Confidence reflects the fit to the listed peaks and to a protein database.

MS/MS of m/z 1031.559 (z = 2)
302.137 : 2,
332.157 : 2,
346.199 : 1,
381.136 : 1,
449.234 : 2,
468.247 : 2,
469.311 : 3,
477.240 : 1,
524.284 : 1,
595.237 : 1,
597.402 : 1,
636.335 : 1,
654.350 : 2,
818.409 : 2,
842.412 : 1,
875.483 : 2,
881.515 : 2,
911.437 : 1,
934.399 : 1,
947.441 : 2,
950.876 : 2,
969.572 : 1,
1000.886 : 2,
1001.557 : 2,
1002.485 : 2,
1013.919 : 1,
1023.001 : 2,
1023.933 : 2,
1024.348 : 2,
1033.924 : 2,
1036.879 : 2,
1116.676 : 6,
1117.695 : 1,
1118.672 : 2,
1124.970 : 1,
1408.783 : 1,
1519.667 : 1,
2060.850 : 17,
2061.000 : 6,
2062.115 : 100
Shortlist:
1. EATPALAYEPPPVEKPKPK [fairly high, 90%]
Chemical formula: C96H152N22O28
Calculated monoisotopic mass: 2061.1146 Da
Bonds covered: 5 of 18
Species: Caulobacter vibrioides
Residues whose order the peaks leave open: E1-T3, P4-A7, Y8-E9, P10-E14, P16-K19
Fragment ions: 469.31 y4, 597.40 y5, 1116.68 y10, 1408.78 y12, 302.14 b3, 654.35 b7, 636.34 b7-18, 2062.12 prec

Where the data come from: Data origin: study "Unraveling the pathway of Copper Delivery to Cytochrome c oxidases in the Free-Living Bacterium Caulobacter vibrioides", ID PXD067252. Sample source (organism): Caulobacter vibrioides NA1000. Experimental condition: strain: NA1000; material: whole cells. The proteins underwent trypsin digestion. Instrument used: timsTOF Pro.